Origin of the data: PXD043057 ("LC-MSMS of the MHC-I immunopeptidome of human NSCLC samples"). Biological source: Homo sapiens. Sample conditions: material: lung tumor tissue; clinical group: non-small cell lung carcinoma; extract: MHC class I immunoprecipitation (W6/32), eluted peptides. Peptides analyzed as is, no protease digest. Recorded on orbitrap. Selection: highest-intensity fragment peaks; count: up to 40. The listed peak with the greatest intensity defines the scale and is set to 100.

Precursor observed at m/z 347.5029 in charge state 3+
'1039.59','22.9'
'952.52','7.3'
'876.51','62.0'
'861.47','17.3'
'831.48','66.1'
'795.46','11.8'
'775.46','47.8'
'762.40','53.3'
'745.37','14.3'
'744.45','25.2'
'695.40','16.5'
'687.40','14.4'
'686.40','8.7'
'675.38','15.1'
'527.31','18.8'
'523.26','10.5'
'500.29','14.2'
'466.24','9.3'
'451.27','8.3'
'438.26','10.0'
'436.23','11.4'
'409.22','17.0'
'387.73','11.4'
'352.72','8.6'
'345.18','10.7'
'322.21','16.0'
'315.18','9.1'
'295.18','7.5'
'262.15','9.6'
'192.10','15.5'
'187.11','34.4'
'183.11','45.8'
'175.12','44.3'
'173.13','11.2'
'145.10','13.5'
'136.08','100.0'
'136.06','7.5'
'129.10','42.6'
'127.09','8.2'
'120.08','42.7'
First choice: DVRM(+15.99)GGSFR 99%
Modifications: oxidation on M4
Elemental formula: C42H69N15O14S
Theoretical neutral mass: 1039.4869 Da
Backbone bonds with an ion: 4 of 8
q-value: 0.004
Source protein: Neuroepithelial cell-transforming gene 1 protein (NET1, Q7Z628)
Organism: Homo sapiens
Observed mass: 1039.487 Da
Residues whose order the peaks leave open: D1-M4, S7-F8
Assigned peaks:
- 120.08: imm. F
- 175.12: y1
- 187.11: a2
- 409.22: y3
- 466.24: y4
- 523.26: y5
- 762.40: y7-CH4SO
- 861.47: y8-CH4SO